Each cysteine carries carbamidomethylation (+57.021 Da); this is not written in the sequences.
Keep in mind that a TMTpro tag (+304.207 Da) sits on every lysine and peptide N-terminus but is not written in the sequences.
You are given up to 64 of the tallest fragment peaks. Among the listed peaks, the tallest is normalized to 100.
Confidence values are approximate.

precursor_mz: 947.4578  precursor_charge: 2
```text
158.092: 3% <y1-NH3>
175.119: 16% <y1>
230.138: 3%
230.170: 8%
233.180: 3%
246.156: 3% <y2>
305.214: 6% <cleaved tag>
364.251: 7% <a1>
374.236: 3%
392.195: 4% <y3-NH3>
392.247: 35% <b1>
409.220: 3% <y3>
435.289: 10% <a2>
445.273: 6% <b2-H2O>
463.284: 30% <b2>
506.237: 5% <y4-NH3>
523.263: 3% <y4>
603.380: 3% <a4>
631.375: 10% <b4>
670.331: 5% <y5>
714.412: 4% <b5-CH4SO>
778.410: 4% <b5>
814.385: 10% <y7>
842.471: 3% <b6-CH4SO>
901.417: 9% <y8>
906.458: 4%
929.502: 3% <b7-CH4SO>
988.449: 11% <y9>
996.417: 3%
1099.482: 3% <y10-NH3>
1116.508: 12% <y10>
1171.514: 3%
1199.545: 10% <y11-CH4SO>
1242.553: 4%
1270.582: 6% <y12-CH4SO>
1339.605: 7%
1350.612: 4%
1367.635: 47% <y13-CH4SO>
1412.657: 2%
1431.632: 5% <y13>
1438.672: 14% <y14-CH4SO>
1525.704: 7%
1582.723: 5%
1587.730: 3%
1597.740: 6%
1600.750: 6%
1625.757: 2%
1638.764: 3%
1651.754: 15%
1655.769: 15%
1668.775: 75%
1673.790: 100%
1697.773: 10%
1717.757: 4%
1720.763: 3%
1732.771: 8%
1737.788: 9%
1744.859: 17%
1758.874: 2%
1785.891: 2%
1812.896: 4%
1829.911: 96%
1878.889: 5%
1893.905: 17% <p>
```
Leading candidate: SAPAM[Oxidation]QSSGSFNYAR - 99%
Backbone bonds with an ion: 12 of 14
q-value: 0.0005
Source protein: Palladin (PALLD, Q8WX93)
Location: 719-733
Measured neutral mass: 1892.901 Da
Residues whose order the peaks leave open: P3-A4, G9-S10

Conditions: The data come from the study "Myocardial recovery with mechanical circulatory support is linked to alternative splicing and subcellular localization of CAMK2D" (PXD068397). The sample analysed here came from Homo sapiens. Proteins were digested with trypsin. The spectra were recorded on Q Exactive HF-X. The peak lists were processed by MaxQuant, which moves fragments of known charge to their 1+ m/z.